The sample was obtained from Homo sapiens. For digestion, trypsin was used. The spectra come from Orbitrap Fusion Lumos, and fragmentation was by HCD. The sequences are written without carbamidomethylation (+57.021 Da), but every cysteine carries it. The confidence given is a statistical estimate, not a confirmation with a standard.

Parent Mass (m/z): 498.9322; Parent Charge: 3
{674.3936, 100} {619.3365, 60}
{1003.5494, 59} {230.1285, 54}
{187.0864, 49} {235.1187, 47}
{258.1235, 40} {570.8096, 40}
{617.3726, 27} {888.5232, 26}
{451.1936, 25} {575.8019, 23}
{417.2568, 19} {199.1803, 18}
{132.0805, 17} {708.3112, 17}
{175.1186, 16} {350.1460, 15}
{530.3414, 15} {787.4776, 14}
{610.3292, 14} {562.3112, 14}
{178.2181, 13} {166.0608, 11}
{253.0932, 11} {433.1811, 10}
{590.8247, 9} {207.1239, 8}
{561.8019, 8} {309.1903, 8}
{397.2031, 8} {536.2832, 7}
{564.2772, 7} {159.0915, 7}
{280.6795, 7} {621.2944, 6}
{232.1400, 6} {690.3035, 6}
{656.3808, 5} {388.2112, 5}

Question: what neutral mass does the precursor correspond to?
Mass (neutral) 1493.775 Da, computed as (m/z − 1.00728) × 3.

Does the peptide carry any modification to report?
Yes, it has a diglycine remnant of ubiquitin on K11.

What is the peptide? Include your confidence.
* AWPHDTIGSLK(+114.04)R: 99%

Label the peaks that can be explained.
159.0915 [W immonium]; 175.1186 [y1]; 207.1239 [int. PH-CO]; 230.1285 [a2]; 235.1187 [int. PH]; 253.0932 [int. HD]; 258.1235 [b2]; 309.1903 [y4(2+)]; 350.1460 [int. PHD]; 417.2568 [y2]; 451.1936 [int. PHDT]; 530.3414 [y3]; 561.8019 [y9-H2O(2+)]; 564.2772 [int. PHDTI]; 570.8096 [y9(2+)]; 610.3292 [y10-H2O(2+)]; 617.3726 [y4]; 619.3365 [y10(2+)]; 621.2944 [int. PHDTIG]; 656.3808 [y5-H2O]; 674.3936 [y5]; 690.3035 [b6-H2O]; 708.3112 [b6]; 787.4776 [y6]; 888.5232 [y7]; 1003.5494 [y8]